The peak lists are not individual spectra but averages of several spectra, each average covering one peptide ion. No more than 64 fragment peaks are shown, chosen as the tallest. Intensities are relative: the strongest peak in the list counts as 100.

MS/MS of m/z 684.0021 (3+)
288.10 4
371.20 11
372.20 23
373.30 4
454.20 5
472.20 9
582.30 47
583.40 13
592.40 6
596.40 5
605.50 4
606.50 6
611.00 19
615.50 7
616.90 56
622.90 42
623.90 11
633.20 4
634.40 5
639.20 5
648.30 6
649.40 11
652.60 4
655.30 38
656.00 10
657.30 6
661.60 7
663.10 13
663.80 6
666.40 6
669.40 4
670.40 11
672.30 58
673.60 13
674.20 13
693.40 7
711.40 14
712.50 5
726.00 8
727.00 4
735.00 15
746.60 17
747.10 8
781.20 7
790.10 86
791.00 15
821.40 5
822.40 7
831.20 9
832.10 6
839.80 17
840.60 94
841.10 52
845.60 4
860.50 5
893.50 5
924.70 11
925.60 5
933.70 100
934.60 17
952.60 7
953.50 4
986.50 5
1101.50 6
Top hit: SPWTSDFKDFQEPLPQK - almost certain
PTMs: none | Theoretical neutral mass: 2048.9844 Da | Intensity explained: 59% | Bond coverage: 13 of 16 | Stretches of unproven order: F10-Q11, P13-L14, P15-Q16
Fragment annotation:
y3 372.20
y5 582.30
y6 711.40
y8 986.50
y9 1101.50
y10++ 615.50
y12++ 746.60
y13++ 790.10
y14++ 840.60
y15++ 933.70
y15+++ 622.90
y16+++ 655.30
b3 371.20
b4 472.20
b6 674.20
b11++ 670.40
b12++ 735.00
b14++ 839.80
b16++ 952.60
y6-H2O 693.40
y7-NH3 822.40
b4-H2O 454.20
b12-H2O++ 726.00
y3 M+1 373.30
y5 M+1 583.40
y6 M+1 712.50

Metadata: The sample was obtained from Rattus norvegicus. Method used for fragmentation: CID. Fragment m/z values are accurate only to about 0.5.